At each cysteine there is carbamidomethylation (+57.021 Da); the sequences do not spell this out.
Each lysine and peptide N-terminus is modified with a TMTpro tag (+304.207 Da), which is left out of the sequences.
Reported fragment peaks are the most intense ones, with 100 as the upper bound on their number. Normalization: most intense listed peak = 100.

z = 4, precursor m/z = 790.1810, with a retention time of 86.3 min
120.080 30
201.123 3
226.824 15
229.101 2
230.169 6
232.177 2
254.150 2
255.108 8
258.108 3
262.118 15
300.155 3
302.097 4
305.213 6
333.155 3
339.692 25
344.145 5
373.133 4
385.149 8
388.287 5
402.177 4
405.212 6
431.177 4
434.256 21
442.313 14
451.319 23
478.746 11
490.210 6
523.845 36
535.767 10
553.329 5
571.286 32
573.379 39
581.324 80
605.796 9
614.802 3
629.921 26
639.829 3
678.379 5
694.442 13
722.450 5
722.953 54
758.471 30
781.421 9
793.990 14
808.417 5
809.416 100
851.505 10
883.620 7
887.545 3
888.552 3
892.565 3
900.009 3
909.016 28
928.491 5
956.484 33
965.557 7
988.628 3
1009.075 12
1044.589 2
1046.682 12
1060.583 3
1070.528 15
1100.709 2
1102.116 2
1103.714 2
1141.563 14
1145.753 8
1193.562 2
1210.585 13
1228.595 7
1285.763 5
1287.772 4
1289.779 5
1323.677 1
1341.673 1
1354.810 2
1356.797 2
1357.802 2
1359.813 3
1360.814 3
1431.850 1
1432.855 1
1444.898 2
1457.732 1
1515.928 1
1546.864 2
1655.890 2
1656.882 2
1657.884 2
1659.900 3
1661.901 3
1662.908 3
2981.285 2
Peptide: EFPMFNASIDDAAGEIVYKK
Probability: 0.65
Next best: EFPMFNASIDDAAGELVYKK, probability 0.35
The I/L forms fit the peaks equally well.
Neutral mass: 3156.695 Da
Peak annotations, taking the likeliest candidate: 451.319 = y1, 883.620 = y2, 442.313 = y2^2, 1046.682 = y3, 523.845 = y3^2, 1145.753 = y4, 573.379 = y4^2, 629.921 = y5^2, 694.442 = y6^2, 1444.898 = y7, 722.953 = y7^2, 1515.928 = y8, 758.471 = y8^2, 793.990 = y9^2, 851.505 = y10^2, 909.016 = y11^2, 965.557 = y12^2, 1009.075 = y13^2, 1044.589 = y14^2, 434.256 = b1, 581.324 = b2, 678.379 = b3, 809.416 = b4, 956.484 = b5, 1070.528 = b6, 1141.563 = b7, 1228.595 = b8, 1341.673 = b9, 900.009 = y11-18^2, 1210.585 = b8-18, 1323.677 = b9-18, 553.329 = a2, 781.421 = a4, 928.491 = a5, 201.123 = internal SI, 229.101 = internal PM, 258.108 = internal DAA, 262.118 = internal FN, 300.155 = internal GEI, 302.097 = internal DDA, 333.155 = internal FNA, 344.145 = internal IDD, 373.133 = internal DDAA, 431.177 = internal SIDD, 490.210 = internal PMFN, 120.080 = imm. F, 305.213 = whole tag

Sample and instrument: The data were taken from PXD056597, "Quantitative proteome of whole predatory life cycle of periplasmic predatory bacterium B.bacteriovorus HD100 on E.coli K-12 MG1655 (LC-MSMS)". Material from Bdellovibrio bacteriovorus HD100 was analysed. Sample details: strain: HD100 and K-12 MG1655; material: cell pellet; genotype: wild type; medium: Ca/HEPES buffer. Protease for the digest: trypsin. MS instrument: Orbitrap Fusion Lumos.